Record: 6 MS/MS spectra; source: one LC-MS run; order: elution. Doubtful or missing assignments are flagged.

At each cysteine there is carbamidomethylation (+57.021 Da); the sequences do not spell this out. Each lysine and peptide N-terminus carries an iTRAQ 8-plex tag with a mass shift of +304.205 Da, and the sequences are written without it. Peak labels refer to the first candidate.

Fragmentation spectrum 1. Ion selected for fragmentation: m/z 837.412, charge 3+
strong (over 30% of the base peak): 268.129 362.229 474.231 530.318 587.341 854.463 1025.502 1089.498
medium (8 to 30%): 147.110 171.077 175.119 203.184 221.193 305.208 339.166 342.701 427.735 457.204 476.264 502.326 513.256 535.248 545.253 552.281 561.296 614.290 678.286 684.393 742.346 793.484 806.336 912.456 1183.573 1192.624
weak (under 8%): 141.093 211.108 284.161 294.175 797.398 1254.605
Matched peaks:
175.119 → y1 +R
474.231 → y4 +P[+15.9949]GE
678.286 → y6 +GM[+15.9949]
806.336 → y7 +Q
1089.498 → y10 +P[+15.9949]GL
545.253 → y10++
362.229 → b1 +G
530.318 → b3 +PA
587.341 → b4 +G
684.393 → b5 +P
854.463 → b7 +P[+15.9949]G
1192.624 → b11
457.204 → y4-NH3
614.290 → y6-CH4SO
742.346 → y7-CH4SO
912.456 → y9-CH4SO
1025.502 → y10-CH4SO
1183.573 → y12-CH4SO
1254.605 → y13-CH4SO
502.326 → a3
171.077 → internal P[+15.9949]G
211.108 → internal PP[+15.9949]
268.129 → internal GPP[+15.9949]
284.161 → internal P[+15.9949]GL
339.166 → internal AGPP[+15.9949]
535.248 → internal PP[+15.9949]GPP[+15.9949]G
Match: GPAGPP[+15.9949]GPP[+15.9949]GAAGTP[+15.9949]GLQGM[+15.9949]P[+15.9949]GER
Confidence: 0.40

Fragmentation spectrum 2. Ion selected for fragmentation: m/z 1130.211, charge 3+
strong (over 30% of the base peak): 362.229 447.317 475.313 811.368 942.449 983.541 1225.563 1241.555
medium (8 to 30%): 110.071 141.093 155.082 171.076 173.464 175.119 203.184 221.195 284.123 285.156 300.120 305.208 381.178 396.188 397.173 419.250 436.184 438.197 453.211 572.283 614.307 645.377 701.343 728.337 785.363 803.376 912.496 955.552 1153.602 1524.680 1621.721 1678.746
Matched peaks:
175.119 → y1 +R
614.307 → y6
701.343 → y7 +S
942.449 → y10 +P[+15.9949]GA
1241.555 → y13 +P[+15.9949]GE
1524.680 → y16 +PGE
1621.721 → y17 +P
811.368 → y17++
1678.746 → y18 +G
362.229 → b1 +G
475.313 → b2 +L
645.377 → b4 +P[+15.9949]G
912.496 → b7 +PP[+15.9949]G
983.541 → b8 +A
1153.602 → b10 +P[+15.9949]G
447.317 → a2
955.552 → a8
155.082 → internal GP
171.076 → internal P[+15.9949]G
284.123 → internal PGE
300.120 → internal GEP[+15.9949]
381.178 → internal P[+15.9949]GPP[+15.9949]
396.188 → internal P[+15.9949]GPQ
397.173 → internal PGEP[+15.9949]
438.197 → internal P[+15.9949]GPP[+15.9949]G
453.211 → internal P[+15.9949]GPQG
Match: GLP[+15.9949]GPP[+15.9949]GAP[+15.9949]GPQGFQGPPGEP[+15.9949]GEP[+15.9949]GASGPMGPR
Confidence: 0.35

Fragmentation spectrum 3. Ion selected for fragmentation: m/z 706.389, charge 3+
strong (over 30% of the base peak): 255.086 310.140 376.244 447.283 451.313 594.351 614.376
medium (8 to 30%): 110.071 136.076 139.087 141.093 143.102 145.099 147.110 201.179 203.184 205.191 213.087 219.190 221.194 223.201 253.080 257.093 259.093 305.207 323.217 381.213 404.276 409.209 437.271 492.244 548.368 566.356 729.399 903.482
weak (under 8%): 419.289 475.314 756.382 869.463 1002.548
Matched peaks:
451.313 → y1 +K
437.271 → y5++
756.382 → b4
869.463 → b5 +I
136.076 → imm Y
Match: SNYSIMLEPPEVK as its M+2 isotope
Confidence: 0.55

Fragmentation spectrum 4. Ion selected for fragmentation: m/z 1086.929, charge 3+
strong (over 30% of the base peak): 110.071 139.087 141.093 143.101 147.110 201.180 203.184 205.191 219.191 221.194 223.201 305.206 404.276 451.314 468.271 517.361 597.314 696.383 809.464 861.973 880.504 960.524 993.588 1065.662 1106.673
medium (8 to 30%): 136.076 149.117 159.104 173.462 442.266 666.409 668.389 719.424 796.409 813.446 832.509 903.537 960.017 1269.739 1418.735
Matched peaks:
451.314 → y1 +K
666.409 → y3 +SQ
813.446 → y9++
861.973 → y10++ +P
468.271 → b1 +Y
597.314 → b2 +E
696.383 → b3 +V
809.464 → b4 +L
880.504 → b5 +A
993.588 → b6 +L
1106.673 → b7 +L
1269.739 → b8 +Y
719.424 → y4-H2O
668.389 → a3
110.071 → imm H
136.076 → imm Y
Match: YEVLALLYHEPPEDDKASQK as its M+1 isotope
Confidence: 0.99

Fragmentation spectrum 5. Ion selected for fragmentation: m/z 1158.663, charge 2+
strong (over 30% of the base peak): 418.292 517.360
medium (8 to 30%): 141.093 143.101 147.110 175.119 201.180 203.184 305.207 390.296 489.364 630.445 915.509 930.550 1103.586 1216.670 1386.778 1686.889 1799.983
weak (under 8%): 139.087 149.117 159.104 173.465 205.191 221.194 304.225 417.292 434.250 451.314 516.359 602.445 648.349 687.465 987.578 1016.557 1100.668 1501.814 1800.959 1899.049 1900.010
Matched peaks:
175.119 → y1 +R
648.349 → y5
915.509 → y8 +PAV
1016.557 → y9 +T
1103.586 → y10 +S
1216.670 → y11 +L
1386.778 → y13 +GI
1501.814 → y14 +N[+0.9840]
1686.889 → y16 +GQ
1799.983 → y17 +I
1899.049 → y18 +V
418.292 → b1 +L
517.360 → b2 +V
630.445 → b3 +I
687.465 → b4 +G
930.550 → b6 +QN[+0.9840]
987.578 → b7 +G
1100.668 → b8 +I
390.296 → a1
489.364 → a2
602.445 → a3
Match: LVIGQN[+0.9840]GILSTPAVSCIIR
Confidence: 0.99

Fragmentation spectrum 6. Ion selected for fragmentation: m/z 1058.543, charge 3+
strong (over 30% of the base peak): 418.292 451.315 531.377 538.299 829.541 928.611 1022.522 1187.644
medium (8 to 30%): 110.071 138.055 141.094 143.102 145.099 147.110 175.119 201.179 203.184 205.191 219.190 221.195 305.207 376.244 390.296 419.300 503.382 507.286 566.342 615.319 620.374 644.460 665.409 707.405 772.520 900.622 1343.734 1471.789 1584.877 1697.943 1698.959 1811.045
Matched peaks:
451.315 → y1 +K
566.342 → y2 +D
665.409 → y3 +V
376.244 → b1 +A
507.286 → b2 +M
620.374 → b3 +L
707.405 → b4 +S
1022.522 → b6 +WE
Match: AMLSWEPPLEDGGSEITNYIVDK as its M+1 isotope
Confidence: 0.70
Alternatives: AMLSWEPPLEDGGSEITN[+0.9840]YIVDK - 0.20

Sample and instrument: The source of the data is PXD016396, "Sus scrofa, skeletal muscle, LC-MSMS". This sample is of Sus scrofa domesticus origin. Protein cleavage by trypsin. MS instrument: Orbitrap Fusion | fragmentation: HCD.